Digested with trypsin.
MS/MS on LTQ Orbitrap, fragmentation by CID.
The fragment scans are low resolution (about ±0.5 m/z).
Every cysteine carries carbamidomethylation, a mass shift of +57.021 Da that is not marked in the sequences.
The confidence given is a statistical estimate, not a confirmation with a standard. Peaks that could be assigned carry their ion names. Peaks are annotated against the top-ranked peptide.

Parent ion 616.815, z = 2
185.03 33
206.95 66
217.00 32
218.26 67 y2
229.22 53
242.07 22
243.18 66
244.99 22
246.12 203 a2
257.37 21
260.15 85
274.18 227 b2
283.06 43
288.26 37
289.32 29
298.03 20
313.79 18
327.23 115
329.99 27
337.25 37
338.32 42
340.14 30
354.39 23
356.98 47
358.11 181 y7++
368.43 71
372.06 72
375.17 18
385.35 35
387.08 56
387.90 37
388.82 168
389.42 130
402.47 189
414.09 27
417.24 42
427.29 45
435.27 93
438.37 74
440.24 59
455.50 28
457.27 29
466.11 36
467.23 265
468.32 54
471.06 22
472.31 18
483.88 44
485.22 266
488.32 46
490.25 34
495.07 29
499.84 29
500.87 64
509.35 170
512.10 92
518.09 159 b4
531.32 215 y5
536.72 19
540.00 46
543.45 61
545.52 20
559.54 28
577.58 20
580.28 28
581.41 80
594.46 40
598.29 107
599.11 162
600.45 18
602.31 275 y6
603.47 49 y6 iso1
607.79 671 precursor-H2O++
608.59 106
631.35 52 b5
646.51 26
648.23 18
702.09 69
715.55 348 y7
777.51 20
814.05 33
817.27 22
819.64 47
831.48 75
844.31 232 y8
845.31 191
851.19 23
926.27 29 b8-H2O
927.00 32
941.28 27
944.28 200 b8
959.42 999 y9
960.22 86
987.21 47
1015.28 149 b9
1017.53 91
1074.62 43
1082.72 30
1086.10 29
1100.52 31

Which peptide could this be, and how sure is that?
CLDELAEIAAK (high)

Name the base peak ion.
That's y9 at m/z 959.42, in other words the last 9 residues (DELAEIAAK), charge 1+.

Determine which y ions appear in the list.
y2, y5, y6, y7, y8 and y9.

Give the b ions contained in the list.
b2, b4, b5, b8 and b9.

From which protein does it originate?
Flavodoxin family protein (FXB42_04840, A0A5D0WSG0, Acetobacterium wieringae), residues 170 to 180; the same sequence is also encoded elsewhere (other genes: 1).